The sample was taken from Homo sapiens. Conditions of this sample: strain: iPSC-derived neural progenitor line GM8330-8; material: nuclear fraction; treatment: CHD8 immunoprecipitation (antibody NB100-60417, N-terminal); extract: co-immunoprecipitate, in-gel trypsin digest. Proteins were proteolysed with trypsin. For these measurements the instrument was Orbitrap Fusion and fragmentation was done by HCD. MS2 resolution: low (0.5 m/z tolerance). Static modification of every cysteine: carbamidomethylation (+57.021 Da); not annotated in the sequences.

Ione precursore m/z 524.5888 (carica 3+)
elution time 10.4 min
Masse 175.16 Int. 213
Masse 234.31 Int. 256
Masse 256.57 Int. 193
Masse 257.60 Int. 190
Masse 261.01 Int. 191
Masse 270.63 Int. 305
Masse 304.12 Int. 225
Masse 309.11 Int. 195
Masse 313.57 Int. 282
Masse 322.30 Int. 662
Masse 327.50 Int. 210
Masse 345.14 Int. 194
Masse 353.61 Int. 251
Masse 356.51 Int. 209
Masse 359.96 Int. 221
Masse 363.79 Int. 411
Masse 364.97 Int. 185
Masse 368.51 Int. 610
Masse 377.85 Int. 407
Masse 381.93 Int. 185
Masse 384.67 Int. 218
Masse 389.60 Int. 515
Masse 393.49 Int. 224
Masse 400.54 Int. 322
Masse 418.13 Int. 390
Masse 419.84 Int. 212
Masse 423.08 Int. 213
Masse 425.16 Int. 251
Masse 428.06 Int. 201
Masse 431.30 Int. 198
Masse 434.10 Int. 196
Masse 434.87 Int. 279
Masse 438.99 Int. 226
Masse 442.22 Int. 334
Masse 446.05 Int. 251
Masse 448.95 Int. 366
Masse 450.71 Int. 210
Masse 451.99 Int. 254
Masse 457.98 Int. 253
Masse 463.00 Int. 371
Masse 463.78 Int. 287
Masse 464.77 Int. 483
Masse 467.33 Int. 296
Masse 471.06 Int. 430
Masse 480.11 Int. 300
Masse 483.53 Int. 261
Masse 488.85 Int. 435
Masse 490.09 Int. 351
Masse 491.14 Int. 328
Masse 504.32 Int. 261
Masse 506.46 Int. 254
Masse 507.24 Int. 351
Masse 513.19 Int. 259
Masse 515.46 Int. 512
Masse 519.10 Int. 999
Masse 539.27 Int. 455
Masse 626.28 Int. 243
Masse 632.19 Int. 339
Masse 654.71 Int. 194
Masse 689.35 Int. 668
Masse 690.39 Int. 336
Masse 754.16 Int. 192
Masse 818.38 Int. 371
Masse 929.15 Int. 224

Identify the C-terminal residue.
R (arginine).

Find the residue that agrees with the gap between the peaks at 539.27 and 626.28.
The residue matching the gap of 87.01 is serine (S), residue mass 87.03.

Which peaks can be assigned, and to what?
[(175.16, "y_1 +R"), (504.32, "y_4 +DTI"), (632.19, "y_5 +Q"), (689.35, "y_6 +G"), (345.14, "y_6++"), (818.38, "y_7 +E"), (539.27, "b_5"), (626.28, "b_6 +S"), (377.85, "b_7++ +Q"), (442.22, "b_8++ +E"), (471.06, "b_9++ +G"), (690.39, "y_6 isotope")]

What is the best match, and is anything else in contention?
SRHSASQEGQDTIR
P(correct): 99%
Alternatives: none